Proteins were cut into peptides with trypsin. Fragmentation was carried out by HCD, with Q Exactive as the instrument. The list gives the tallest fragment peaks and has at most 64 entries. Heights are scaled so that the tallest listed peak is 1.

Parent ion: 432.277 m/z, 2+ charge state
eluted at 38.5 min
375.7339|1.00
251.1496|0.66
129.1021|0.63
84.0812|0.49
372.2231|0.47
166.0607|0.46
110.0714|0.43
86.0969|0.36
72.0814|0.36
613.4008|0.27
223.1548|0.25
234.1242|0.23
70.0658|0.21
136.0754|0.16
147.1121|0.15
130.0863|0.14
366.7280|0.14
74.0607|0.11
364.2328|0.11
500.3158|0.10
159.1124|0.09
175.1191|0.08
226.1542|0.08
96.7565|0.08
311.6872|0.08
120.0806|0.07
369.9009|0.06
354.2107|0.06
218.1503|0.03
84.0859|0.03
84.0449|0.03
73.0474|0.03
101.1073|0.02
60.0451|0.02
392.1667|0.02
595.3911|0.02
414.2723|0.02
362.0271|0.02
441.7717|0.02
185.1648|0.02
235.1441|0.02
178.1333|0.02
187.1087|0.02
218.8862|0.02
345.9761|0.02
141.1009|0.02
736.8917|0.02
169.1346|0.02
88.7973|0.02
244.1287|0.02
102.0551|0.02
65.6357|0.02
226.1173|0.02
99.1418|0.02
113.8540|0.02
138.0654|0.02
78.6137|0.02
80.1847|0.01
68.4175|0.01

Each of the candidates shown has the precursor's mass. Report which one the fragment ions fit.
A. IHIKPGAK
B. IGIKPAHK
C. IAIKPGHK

Candidate A. Matching the b and y ions to the spectrum gives 8 for A, 2 for B and 2 for C.

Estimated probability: 0.99
Assignments:
y(1): 147.11
y(2): 218.15
y(4): 372.22
y(5): 500.32
y(6): 613.40
y(7)++: 375.73
b(2): 251.15
b(3): 364.23
y(1)-H2O: 129.10
y(1)-NH3: 130.09
y(4)-H2O: 354.21
a(2): 223.15
internal PGA: 226.12
internal KP: 226.15
P immonium: 70.07
K-NH3 immonium: 84.08
L/I immonium: 86.10
K immonium: 101.11
H immonium: 110.07